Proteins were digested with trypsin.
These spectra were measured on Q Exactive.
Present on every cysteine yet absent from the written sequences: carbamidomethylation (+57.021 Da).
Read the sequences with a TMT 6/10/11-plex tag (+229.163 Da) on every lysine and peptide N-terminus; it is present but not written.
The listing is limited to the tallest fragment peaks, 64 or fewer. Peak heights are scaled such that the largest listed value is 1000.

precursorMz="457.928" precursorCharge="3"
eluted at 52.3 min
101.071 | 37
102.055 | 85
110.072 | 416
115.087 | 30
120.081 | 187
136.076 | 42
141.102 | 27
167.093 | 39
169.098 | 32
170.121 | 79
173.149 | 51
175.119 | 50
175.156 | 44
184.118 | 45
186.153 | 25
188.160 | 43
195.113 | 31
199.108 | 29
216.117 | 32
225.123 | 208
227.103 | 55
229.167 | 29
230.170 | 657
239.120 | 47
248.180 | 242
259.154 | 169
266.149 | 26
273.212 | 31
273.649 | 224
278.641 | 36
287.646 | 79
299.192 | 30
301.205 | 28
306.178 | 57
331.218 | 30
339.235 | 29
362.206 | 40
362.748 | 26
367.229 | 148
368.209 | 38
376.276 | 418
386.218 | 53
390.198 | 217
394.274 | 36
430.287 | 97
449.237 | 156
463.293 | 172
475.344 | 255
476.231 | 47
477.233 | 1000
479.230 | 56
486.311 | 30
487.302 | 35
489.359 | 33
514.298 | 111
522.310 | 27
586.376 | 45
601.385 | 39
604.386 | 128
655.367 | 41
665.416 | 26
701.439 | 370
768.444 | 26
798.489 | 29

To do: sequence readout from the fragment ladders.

The neutral mass is 1370.762 Da for the 3+ precursor at m/z 457.928.

y ladder (C-terminus first), start = water + proton (19.018):
y1 376.276: +357.258 = K(+229.16)
y2 475.344: +99.068 = V
y3 604.386: +129.042 = E
y4 701.439: +97.053 = P
y5 798.489: +97.050 = P
Difference between MH+ and the last y ion: 573.28 = a gap of unknown composition

b series read N-terminus first; origin at a proton (1.007):
b1 390.198: +389.191 = C(+57.02) with the terminal +229.16
b2 477.233: +87.035 = S

Given the precursor mass, the b ion at 477.233 and the y ion at 798.489 break bonds that are 97.05 apart: P

The assignment is CSPPPEVK, and calculation gives its mass as 1370.763 Da.

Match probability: 0.99
Annotation: 477.233 [b2+] | 230.170 [tag ion] | 376.276 [y1+] | 701.439 [y4+] | 475.344 [y2+] | 390.198 [b1+] | 449.237 [a2+] | 604.386 [y3+] | 102.055 [imm E] | 586.376 [y3-H2O+] | 362.206 [a1+] | 798.489 [y5+]